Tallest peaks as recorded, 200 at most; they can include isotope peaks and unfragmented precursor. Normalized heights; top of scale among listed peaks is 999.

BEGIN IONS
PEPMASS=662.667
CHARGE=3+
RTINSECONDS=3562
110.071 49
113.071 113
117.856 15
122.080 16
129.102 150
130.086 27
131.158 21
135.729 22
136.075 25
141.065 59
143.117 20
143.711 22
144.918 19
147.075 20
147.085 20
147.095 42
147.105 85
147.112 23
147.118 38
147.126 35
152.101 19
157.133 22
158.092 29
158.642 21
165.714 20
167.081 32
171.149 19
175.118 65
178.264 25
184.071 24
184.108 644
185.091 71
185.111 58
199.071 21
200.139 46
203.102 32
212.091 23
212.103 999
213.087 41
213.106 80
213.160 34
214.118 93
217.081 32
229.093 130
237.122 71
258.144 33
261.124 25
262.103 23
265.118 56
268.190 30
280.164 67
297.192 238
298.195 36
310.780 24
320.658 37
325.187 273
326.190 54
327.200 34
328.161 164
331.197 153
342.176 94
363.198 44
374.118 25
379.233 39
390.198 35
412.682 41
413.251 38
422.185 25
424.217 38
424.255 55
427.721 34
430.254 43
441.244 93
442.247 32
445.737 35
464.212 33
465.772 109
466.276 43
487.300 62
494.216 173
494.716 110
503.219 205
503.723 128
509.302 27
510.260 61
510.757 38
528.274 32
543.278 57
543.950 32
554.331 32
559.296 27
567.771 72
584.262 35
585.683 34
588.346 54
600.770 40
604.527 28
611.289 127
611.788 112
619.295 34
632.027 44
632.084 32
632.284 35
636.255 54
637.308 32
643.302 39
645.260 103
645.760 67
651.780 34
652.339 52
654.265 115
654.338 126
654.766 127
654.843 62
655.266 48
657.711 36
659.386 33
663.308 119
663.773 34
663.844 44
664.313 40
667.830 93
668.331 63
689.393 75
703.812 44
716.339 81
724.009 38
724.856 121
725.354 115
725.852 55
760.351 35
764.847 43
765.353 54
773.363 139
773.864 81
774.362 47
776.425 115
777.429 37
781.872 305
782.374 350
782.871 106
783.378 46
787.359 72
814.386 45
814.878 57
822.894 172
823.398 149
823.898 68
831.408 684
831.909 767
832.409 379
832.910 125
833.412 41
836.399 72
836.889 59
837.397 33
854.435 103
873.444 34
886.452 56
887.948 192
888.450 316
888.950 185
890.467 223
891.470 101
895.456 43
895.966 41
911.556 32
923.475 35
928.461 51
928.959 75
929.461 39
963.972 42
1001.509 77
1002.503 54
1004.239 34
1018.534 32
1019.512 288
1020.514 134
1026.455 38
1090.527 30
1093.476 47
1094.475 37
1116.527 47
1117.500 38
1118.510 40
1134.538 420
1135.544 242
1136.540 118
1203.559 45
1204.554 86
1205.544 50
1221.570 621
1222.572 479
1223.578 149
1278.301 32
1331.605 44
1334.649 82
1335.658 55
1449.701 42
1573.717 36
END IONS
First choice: [Delta:H(2)C(2)]-NAIVNNLSDENSTTRPSK (high)
Mods: an acetaldehyde adduct on the N-terminus; Calculated monoisotopic mass: 1984.9814 Da; Bonds covered: 16 of 17; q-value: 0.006; Order not fixed by the main ion series: P16-S17
Peak annotations:
113.071,a(1)
129.102,y(1)-H2O
130.086,y(1)-NH3
141.065,b(1)
147.112,y(1)
167.081,internal PS-H2O
184.108,a(2)
185.091,internal PS
185.111,a(2) isotope
203.102,internal TT
212.103,b(2)
213.106,b(2) isotope
213.160,internal IV
214.118,internal VN
229.093,internal NN
297.192,a(3)
298.195,a(3) isotope
325.187,b(3)
326.190,b(3) isotope
327.200,internal IVN
328.161,internal VNN
331.197,y(3)
342.176,internal NNL
424.255,b(4)
441.244,internal IVNN
442.247,internal IVNN isotope
445.737,y(8)++
487.300,y(4)
510.260,y(9)++
510.757,y(9)++ isotope
567.771,y(10)++
588.346,y(5)
611.289,y(11)++
611.788,y(11)++ isotope
652.339,b(6)
667.830,y(12)++
668.331,y(12)++ isotope
689.393,y(6)
716.339,y(13)-NH3++
724.856,y(13)++
725.354,y(13)++ isotope
725.852,y(13)++ 2nd isotope
773.363,y(14)-NH3++
773.864,y(14)-NH3++ isotope
774.362,y(14)-NH3++ 2nd isotope
776.425,y(7)
777.429,y(7) isotope
781.872,y(14)++
782.374,y(14)++ isotope
782.871,y(14)++ 2nd isotope
783.378,y(14)++ 3rd isotope
822.894,y(15)-NH3++
823.398,y(15)-NH3++ isotope
823.898,y(15)-NH3++ 2nd isotope
831.408,y(15)++
831.909,y(15)++ isotope
832.409,y(15)++ 2nd isotope
832.910,y(15)++ 3rd isotope
873.444,y(8)-NH3
887.948,y(16)++
888.450,y(16)++ isotope
888.950,y(16)++ 2nd isotope
890.467,y(8)
891.470,y(8) isotope
923.475,y(17)++
1001.509,y(9)-H2O
1019.512,y(9)
1020.514,y(9) isotope
1116.527,y(10)-H2O
1134.538,y(10)
1135.544,y(10) isotope
1136.540,y(10) 2nd isotope
1203.559,y(11)-H2O
1204.554,y(11)-NH3
1221.570,y(11)
1222.572,y(11) isotope
1223.578,y(11) 2nd isotope
1334.649,y(12)
1335.658,y(12) isotope

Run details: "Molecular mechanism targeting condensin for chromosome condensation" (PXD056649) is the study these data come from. The sample was taken from Saccharomyces cerevisiae. Crosslinking mass spectrometry of recombinant budding yeast proteins to map how the shugoshin Sgo1 binds the condensin subunit Ycg1. Full-length Sgo1 with the condensin holo-complex, and an Sgo1 fragment (350-590) with a Ycg1-Brn1 subcomplex, were crosslinked with BS3 or EDC and the crosslinked bands were digested and analysed. The sample: material: recombinant Sgo1 (350-590) with Ycg1 (6-932, delta 499-555)-Brn1 (384-529); treatment: BS3 crosslinking; extract: gel band, trypsin digest. Digestion was done with trypsin. The experiment used Orbitrap Fusion Lumos as its mass spectrometer.